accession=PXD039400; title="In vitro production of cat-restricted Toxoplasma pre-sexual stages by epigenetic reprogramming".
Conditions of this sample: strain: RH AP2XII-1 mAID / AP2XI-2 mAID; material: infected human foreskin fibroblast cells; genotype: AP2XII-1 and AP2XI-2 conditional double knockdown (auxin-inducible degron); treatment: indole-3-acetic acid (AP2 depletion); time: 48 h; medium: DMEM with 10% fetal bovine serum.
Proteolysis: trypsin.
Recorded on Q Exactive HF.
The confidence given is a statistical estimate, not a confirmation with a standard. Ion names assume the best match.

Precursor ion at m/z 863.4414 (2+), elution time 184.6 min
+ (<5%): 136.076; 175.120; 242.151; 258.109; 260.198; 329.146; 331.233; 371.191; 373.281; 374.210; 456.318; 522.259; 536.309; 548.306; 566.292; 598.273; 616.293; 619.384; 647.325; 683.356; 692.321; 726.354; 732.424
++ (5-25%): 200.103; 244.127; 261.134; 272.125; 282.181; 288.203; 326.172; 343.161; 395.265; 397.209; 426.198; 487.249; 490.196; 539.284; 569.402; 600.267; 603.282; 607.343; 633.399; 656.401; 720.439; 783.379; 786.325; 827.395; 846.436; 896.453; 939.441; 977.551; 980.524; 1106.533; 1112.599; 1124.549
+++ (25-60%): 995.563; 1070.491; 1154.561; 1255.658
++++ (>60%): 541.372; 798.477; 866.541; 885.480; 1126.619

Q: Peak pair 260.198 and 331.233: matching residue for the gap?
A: The difference is 71.035, which corresponds to alanine (A), residue mass 71.037.

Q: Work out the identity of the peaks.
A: y(2) (260.198), y(3) (331.233), y(5) (541.372), y(6) (656.401), y(8) (866.541), y(9) (995.563), y(10) (1126.619), y(11) (1255.658), b(3) (272.125), b(4) (343.161), b(6) (600.267), b(10) (1070.491), y(9)-18 (977.551), y(12)-18(2+) (683.356), a(3) (244.127), int. AQ (200.103), int. QE (258.109), int. PLA (282.181), int. PID (326.172), int. AQE (329.146), int. PLAL (395.265), int. DPLA (397.209), int. PIDPL (536.309), int. PIDPLA (607.343)

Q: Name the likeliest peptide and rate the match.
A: DGVAQEMEPIDPLALK (99%)

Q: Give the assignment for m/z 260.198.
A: m/z 260.198, ion y(2), the last 2 residues (LK), charge 1+.

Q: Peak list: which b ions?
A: b3, b4, b6 and b10.